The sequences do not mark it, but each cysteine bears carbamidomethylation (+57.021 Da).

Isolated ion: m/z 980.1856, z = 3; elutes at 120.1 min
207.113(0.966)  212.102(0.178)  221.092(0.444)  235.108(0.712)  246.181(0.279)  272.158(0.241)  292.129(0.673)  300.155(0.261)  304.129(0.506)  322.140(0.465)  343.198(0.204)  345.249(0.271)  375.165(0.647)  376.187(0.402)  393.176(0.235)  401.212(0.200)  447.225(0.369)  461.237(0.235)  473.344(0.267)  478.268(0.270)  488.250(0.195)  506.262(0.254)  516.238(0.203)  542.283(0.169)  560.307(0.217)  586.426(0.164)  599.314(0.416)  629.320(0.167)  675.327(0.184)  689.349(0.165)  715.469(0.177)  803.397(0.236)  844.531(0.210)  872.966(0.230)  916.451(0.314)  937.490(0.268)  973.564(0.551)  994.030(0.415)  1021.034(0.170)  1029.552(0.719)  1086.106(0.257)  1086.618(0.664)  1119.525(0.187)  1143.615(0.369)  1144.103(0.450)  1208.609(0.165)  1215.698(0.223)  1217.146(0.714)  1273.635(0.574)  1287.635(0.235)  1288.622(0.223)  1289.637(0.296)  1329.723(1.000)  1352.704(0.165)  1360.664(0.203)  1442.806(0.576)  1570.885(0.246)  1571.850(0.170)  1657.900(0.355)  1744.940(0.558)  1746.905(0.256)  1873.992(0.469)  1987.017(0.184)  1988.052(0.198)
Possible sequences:
- YASALFDIALESSQINEIEEELKVVK (high)
Modifications: none
Monoisotopic mass: 2937.5223 Da
Precursor mass error: +4.3 ppm
Matched intensity: 67%
Backbone bonds with an ion: 22 of 25
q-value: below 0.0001
Species: Bacillus atrophaeus
Order not shown by the fragments: Y1-A2, E17-I18, V25-K26
Marked peaks: 207.113: a2 | 235.108: b2 | 246.181: y2 | 272.158: internal-SAL | 300.155: internal-DIA | 304.129: b3-18 | 322.140: b3 | 343.198: internal-ASAL | 345.249: y3 | 375.165: b4-18 | 376.187: internal-LFD | 393.176: b4 | 447.225: internal-ALFD | 473.344: y4 | 478.268: y8-18^2 | 488.250: b5-18 | 506.262: b5 | 586.426: y5 | 715.469: y6 | 844.531: y7 | 872.966: y15^2 | 937.490: y16^2 | 973.564: y8 | 994.030: y17^2 | 1021.034: y18-17^2 | 1029.552: y18^2 | 1086.106: y19^2 | 1143.615: y20^2 | 1208.609: y21-17^2 | 1215.698: y10 | 1217.146: y21^2 | 1288.622: b23-18^2 | 1329.723: y11 | 1352.704: y24^2 | 1442.806: y12 | 1570.885: y13 | 1657.900: y14 | 1744.940: y15 | 1873.992: y16
Probable co-eluting peptide: ILELMAAVDEYIPTPER (2+, m/z 980.51): 401.212: y3 | 599.314: y5 | 1119.525: y9 | 1289.637: y11

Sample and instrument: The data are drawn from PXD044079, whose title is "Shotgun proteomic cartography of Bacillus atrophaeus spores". The sample comes from Bacillus atrophaeus ATCC 9372. Peptides were generated by digestion with trypsin. The spectra were recorded on Q Exactive HF.